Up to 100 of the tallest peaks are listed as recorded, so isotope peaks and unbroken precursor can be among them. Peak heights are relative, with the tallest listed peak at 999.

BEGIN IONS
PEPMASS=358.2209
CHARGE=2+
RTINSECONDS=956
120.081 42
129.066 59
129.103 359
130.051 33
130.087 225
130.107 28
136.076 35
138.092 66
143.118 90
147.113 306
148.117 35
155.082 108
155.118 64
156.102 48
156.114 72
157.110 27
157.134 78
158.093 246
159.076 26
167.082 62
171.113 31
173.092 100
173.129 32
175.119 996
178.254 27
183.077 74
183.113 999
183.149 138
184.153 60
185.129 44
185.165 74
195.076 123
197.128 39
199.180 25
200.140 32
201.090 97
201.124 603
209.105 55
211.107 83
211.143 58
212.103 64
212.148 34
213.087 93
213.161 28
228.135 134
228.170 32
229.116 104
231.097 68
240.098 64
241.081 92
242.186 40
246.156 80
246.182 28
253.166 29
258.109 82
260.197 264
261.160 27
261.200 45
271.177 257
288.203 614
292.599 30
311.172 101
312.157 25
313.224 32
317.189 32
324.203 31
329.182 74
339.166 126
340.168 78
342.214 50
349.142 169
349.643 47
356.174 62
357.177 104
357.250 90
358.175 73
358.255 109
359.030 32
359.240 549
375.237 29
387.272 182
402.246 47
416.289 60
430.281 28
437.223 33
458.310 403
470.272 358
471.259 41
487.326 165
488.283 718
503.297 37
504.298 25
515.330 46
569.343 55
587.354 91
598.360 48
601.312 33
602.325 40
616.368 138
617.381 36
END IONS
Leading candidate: VEAGVIK (98%)
Modified residues: none | Molecular formula: C32H58N8O10 | Precursor error: -0.5 ppm | Source protein: Octanoyltransferase LipM (lipM, Q2RH52) | Residues: 223-229 | Measured neutral mass: 714.427 Da | Stretches of unproven order: G4-V5
Fragment assignments:
| m/z | ion |
|---|---|
| 129.10 | y1-H2O |
| 130.09 | y1-NH3 |
| 130.11 | y1-H2O isotope |
| 147.11 | y1 |
| 148.12 | y1 isotope |
| 201.12 | a2 |
| 211.11 | b2-H2O |
| 229.12 | b2 |
| 242.19 | y2-H2O |
| 260.20 | y2 |
| 261.20 | y2 isotope |
| 339.17 | b4-H2O |
| 416.29 | y4 |
| 487.33 | y5 |
| 598.36 | y6-H2O |
| 616.37 | y6 |

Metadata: Origin (species): Moorella thermoacetica ATCC 39073. Recorded for this sample: strain: ATCC 39073. Digest: trypsin. Setup: Orbitrap Fusion Lumos, HCD.